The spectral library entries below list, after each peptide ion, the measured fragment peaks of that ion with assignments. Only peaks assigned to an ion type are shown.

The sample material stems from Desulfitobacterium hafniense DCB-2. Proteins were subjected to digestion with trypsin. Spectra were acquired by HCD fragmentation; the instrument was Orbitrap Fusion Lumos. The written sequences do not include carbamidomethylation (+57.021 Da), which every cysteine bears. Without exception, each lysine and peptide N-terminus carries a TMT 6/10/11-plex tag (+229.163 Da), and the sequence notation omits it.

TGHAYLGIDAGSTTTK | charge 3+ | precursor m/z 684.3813
110.072,11 imm. H
136.077,32 imm. Y
143.119,7 int LG-CO
159.077,3 int DA-CO
171.114,4 int LG
187.072,3 int DA
229.120,2 int ID
230.172,26 tag ion
244.094,2 int DAG
263.155,100 b3^2
277.156,3 int YL
286.142,6 int GID
298.673,97 b4^2
331.220,4 b1
334.178,3 int YLG
376.279,30 y1
380.206,59 b5^2
388.242,19 b2
399.226,5 int LGID
436.748,13 b6^2
465.259,34 b7^2
477.327,35 y2
497.307,15 a3
521.803,2 b8^2
525.302,51 b3
560.365,2 y3-H2O
568.345,12 a4
578.376,33 y3
579.316,14 b9^2
596.340,68 b4
679.424,24 y4
731.409,13 a5
759.404,27 b5
766.456,17 y5
805.467,4 y6-H2O
823.478,32 y6
844.494,4 a6
872.489,11 b6
894.516,18 y7
929.511,20 b7
991.533,3 y8-H2O
1009.543,23 y8
1014.599,2 a8
1042.595,2 b8
1157.622,6 b9
1179.650,6 y10
Confidence in the match: 99%

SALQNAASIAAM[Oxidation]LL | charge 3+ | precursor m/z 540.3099
101.071,12 imm. Q
132.103,14 y1
173.130,6 int SI-CO
201.124,10 int SI
219.081,15 int AM[Oxidation]
230.171,29 tag ion
233.133,16 int M[Oxidation]L-CO
243.110,8 int QN
245.187,15 y2
254.152,8 int ASI-H2O
261.128,9 int M[Oxidation]L
272.162,12 int ASI
290.119,27 int AAM[Oxidation]
317.204,10 b1
332.164,13 int AM[Oxidation]L
343.199,13 int AASI
388.242,69 b2
392.224,6 y3
403.203,8 int IAAM[Oxidation]
473.332,13 a3
501.327,93 b3
601.392,7 a4
629.387,100 b4
715.434,11 a5
743.430,30 b5
814.466,20 b6
885.505,11 b7
954.526,34 b8-H2O
972.534,13 b8
Confidence in the match: 99%